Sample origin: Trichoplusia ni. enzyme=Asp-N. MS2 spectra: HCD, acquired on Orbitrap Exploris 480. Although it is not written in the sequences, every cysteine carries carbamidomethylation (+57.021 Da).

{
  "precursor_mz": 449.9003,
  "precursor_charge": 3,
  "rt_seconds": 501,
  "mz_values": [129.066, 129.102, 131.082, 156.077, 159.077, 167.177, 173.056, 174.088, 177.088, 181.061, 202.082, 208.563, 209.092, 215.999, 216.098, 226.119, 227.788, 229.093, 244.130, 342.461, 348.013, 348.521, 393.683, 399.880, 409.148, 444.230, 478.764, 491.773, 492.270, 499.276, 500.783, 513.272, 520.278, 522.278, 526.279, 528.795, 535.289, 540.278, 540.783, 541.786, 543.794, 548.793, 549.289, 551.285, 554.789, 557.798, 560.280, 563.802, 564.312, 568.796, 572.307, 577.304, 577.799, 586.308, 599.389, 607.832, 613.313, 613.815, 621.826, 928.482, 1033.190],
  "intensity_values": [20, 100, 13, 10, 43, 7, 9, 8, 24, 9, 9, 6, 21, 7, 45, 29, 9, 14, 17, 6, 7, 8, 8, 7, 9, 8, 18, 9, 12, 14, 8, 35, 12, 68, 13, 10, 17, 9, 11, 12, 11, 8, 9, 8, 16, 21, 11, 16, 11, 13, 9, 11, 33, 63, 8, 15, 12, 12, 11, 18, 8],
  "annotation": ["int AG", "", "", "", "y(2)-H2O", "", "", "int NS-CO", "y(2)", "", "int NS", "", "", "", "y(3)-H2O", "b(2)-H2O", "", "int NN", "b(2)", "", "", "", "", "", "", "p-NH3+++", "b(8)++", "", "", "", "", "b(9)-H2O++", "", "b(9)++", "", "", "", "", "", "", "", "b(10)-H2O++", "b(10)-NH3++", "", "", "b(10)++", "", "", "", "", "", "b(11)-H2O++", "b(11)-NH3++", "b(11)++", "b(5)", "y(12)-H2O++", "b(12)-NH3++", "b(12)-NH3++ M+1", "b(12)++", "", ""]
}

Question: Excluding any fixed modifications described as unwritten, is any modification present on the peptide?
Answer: None to report.

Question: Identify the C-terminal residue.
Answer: S (serine).

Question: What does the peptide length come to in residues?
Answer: Its length is 13 residues.

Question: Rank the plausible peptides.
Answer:
* DKKKVENNSAGAS 99%

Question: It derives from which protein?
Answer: RE1-silencing transcription factor-like isoform X4 (LOC113493546, A0A7E5VGK3), residues 624 to 636.